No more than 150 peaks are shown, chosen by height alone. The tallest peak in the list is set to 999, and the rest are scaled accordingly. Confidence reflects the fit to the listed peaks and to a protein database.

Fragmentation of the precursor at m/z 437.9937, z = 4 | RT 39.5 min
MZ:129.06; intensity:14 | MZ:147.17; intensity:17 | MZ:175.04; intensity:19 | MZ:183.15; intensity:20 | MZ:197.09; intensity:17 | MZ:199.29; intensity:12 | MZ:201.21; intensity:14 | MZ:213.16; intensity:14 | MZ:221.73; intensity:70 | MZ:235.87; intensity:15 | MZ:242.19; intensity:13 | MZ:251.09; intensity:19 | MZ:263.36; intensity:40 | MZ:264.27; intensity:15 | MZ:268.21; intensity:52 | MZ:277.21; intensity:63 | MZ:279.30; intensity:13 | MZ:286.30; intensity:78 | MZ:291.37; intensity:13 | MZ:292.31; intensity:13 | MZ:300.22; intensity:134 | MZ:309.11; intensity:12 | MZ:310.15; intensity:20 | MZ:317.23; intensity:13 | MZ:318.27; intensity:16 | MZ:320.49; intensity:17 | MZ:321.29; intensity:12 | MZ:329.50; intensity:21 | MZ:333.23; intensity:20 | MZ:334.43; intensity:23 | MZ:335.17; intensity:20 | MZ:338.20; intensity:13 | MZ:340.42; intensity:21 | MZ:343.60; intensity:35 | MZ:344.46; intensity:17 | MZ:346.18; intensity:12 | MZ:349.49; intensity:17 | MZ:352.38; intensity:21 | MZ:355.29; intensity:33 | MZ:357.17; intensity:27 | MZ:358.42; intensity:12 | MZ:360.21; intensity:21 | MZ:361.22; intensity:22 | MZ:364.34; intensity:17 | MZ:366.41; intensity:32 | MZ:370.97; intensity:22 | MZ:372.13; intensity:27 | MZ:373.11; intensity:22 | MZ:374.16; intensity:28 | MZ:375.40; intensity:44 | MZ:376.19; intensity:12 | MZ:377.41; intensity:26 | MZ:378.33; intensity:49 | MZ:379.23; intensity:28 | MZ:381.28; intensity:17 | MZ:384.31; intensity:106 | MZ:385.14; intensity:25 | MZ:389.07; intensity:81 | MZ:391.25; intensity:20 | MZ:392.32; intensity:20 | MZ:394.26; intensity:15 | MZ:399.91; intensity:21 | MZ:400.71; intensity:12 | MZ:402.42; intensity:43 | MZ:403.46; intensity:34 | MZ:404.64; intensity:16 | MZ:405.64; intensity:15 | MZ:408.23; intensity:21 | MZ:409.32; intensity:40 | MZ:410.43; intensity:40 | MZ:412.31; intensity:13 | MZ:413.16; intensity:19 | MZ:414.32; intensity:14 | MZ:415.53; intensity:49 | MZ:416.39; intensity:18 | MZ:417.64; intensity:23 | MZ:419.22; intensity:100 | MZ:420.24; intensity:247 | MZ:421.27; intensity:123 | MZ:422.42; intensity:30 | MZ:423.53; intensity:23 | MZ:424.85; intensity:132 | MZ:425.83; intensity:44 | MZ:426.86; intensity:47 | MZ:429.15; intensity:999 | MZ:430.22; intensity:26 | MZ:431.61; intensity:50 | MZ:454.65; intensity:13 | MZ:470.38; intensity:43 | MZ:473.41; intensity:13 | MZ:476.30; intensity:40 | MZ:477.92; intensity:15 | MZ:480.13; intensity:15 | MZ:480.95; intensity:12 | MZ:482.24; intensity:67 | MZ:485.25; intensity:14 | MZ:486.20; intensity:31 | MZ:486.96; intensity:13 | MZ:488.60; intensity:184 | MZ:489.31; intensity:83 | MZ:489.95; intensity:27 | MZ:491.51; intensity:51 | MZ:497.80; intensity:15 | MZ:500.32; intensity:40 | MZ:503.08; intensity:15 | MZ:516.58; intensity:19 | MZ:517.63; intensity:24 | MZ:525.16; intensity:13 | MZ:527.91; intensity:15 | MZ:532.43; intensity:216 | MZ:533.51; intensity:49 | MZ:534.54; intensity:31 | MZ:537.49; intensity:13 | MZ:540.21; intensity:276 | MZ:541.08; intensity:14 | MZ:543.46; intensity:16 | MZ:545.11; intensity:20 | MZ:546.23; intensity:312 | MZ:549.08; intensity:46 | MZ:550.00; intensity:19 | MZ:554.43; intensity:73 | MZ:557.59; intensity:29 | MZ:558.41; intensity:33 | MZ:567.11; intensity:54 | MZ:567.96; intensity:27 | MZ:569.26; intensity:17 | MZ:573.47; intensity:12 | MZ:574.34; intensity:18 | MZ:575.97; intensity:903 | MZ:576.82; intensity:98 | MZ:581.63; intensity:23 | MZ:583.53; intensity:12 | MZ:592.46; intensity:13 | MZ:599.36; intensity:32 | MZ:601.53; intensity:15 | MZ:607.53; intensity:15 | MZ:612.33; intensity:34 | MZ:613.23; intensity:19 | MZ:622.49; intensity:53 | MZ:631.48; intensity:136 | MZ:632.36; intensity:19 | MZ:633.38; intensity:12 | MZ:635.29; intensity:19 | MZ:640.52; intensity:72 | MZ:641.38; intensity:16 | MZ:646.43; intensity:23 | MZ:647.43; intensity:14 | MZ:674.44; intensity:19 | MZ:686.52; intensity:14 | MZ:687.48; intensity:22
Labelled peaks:
389.07 y3 +NKK
532.43 y9 2+
575.97 y10 2+ +S
384.31 y10 3+
546.23 y14 3+
599.36 b5
300.22 b5 2+
488.60 y8 2+ or y4
631.48 b11 2+ or y11-H2O 2+
Peptide: LKEVESSNLNFVNKK
ID confidence: 0.99
Other possibilities: none close
Modified residues: none; Molecular formula: C77H129N21O25; Theoretical neutral mass: 1747.9468 Da; Cleavages seen: 4 of 14; Residues whose order the peaks leave open: K2-E5, S7-V12, N13-K15

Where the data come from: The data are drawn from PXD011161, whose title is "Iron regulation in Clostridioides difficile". The sample originates from Clostridioides difficile 050-P50-2011. Recorded for this sample: material: cells (cytoplasmic proteome); genotype: wild type; treatment: low iron; dose: 0.2 µM iron; time: exponential growth phase; medium: Clostridium difficile minimal medium (CDMM). Proteolytic enzyme: trypsin. Instrument: LTQ Orbitrap Elite (fragmentation by CID). Fragments were measured at unit resolution, so match them within 0.5 m/z.